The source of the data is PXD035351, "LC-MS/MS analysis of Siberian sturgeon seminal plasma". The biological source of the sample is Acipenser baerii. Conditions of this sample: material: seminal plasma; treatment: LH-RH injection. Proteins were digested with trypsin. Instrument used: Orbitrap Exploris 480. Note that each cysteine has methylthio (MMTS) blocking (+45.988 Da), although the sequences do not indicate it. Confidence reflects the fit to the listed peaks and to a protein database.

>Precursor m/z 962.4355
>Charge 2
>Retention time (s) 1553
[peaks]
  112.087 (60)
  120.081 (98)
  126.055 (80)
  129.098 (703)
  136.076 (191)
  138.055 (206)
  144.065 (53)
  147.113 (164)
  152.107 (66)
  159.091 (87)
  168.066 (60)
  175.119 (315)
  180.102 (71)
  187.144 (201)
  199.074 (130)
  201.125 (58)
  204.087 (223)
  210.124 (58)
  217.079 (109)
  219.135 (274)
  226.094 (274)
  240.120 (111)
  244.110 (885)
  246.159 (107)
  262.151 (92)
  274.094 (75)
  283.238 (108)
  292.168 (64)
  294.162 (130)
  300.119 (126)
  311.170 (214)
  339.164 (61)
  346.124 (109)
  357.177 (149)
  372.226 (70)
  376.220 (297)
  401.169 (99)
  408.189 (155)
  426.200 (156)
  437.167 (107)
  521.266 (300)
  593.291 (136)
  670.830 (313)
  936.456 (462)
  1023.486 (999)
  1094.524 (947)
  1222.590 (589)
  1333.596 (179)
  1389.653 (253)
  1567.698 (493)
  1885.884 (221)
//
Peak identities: [(112.09, "immonium R-NH3"), (175.12, "y1"), (201.13, "int. IS"), (262.15, "y2"), (339.16, "b3-H2O"), (346.12, "int. SEE"), (357.18, "b3"), (426.20, "b4-H2O"), (521.27, "y5"), (936.46, "y9"), (1023.49, "y10"), (1094.52, "y11"), (1222.59, "y12"), (1567.70, "y15")]
Top candidate: ENISEEQASGNMLSTASR (90%)
Modifications: none; Chemical formula: C75H126N24O33S; Calculated monoisotopic mass: 1922.8640 Da; Mass error: -3.9 ppm; Explained intensity: 42%; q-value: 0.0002; From protein: Leucine-rich repeat-containing protein 37A3-like (AOXY_G22883, A0AAD8CXW2); Location: 287-304; Residues whose order the peaks leave open: E1-I3, S4-E6, G10-L13, S14-A16